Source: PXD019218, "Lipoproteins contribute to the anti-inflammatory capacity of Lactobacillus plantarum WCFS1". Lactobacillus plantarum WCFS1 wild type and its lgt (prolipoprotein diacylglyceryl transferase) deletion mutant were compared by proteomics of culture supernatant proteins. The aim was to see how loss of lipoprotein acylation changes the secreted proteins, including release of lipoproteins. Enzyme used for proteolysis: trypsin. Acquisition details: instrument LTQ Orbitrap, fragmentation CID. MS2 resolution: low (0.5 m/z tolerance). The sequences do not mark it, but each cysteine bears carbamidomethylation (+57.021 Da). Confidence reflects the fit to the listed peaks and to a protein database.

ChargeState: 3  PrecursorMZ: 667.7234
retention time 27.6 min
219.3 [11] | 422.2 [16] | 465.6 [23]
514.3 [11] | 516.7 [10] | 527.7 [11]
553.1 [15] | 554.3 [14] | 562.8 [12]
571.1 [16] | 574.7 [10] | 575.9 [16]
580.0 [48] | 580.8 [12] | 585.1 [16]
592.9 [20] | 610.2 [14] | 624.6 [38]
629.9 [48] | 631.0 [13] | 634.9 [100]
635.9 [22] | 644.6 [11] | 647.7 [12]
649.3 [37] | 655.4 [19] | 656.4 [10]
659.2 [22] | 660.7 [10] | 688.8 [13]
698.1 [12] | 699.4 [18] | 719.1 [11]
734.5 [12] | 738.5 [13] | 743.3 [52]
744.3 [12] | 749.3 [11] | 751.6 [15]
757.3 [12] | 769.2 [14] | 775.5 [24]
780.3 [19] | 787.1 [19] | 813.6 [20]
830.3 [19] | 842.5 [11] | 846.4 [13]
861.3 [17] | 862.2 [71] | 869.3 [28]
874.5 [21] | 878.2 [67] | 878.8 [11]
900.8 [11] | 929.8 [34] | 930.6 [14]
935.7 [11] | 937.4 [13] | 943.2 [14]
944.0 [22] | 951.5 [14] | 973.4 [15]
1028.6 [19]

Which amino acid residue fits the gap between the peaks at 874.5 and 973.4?
That is a gap of 98.9, so it matches valine (V) (residue mass 99.1).

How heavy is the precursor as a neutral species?
2000.148 Da, which is the difference m/z − 1.00728 multiplied by 3.

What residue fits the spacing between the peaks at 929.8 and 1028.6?
The gap is 98.8, which matches valine (V), residue mass 99.1.

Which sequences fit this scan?
VFENNKAAVVSVINLQKK
Confidence in the match: 0.99

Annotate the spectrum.
634.9 → y17(3+)
878.2 → y16(2+)
743.3 → y6 or b14(2+)
629.9 → b12(2+)
580.0 → b11(2+) or y16-H2O(3+)
929.8 → y8
874.5 → b8
813.6 → y15(2+)
1028.6 → y9
699.4 → y13(2+)
973.4 → b9
951.5 → y17(2+)
930.6 → y8 iso1
842.5 → y7